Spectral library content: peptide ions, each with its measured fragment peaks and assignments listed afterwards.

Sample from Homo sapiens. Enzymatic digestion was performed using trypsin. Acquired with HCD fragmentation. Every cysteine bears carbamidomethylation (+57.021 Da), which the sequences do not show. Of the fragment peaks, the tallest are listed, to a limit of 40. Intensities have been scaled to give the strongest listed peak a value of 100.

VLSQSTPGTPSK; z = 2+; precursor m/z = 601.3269
101.071 7 Q immonium
129.103 22 y1-H2O+
147.113 17 y1+
175.119 8
181.061 7
185.165 100 a2+
199.071 8
202.082 29
203.789 23
213.160 53 b2+
216.098 28 int SQ
218.150 11
234.145 7 y2+
244.166 32
256.094 7
300.193 7 b3+
302.203 11
302.222 8
313.186 10 y3-H2O+
331.198 73 y3+
358.172 8
360.104 9
386.240 14
424.985 7
486.243 7 y10-H2O++
488.200 10
516.195 14
568.310 13 y6-H2O+
584.305 13
586.321 86 y6+
687.368 20 y7+
721.344 7
721.841 7
765.361 8
774.401 55 y8+
884.446 7 y9-H2O+
885.432 7 y9-NH3+
902.457 13 y9+
971.475 7 y10-H2O+
989.492 87 y10+
Reliability: confident, 99%

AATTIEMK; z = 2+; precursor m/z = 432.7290
103.022 20
110.072 19
115.022 17
115.087 74 a2+
120.081 21
129.103 58 y1-H2O+
130.087 21 y1-NH3+
143.082 44 b2+
147.113 44 y1+
160.043 32
173.129 26
175.119 39
178.054 100
201.123 33
203.020 32
205.284 26
208.954 66
210.026 42
210.951 88
221.030 96
233.114 17
253.002 26
255.018 59
278.153 47 y2+
320.920 29
322.917 21
323.045 28
344.977 19
345.976 20
346.974 20
360.030 20
361.027 51
362.026 79
388.205 26 y7-H2O++
389.186 19 y3-H2O+
414.054 58
415.035 83
520.282 36 y4+
621.331 33 y5+
722.377 65 y6+
Reliability: confident, 99%

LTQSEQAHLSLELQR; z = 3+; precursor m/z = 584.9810
101.072 32 Q immonium
110.072 21 H immonium
120.081 20
142.123 35
146.263 55
146.270 38
146.512 26
152.107 17
175.119 40 y1+
178.053 55
187.144 90 a2+
204.037 45
206.030 26
210.026 18
215.139 41 b2+
230.113 21 int TQ
265.962 17
302.208 19
360.532 36
409.930 25
416.261 21 y3+
451.942 26
495.071 18
498.286 25 y8++
545.307 22 y4+
567.294 30
575.804 18
658.390 17 y5+
662.853 18
705.872 88 y12++
745.419 84 y6+
760.895 33 y13-H2O++
761.392 100 y13-NH3++
769.901 27 y13++
770.402 36 y13++ isotope
820.429 59 y14++
858.508 69 y7+
937.483 43
995.565 30 y8+
1066.604 20 y9+
Reliability: confident, 99%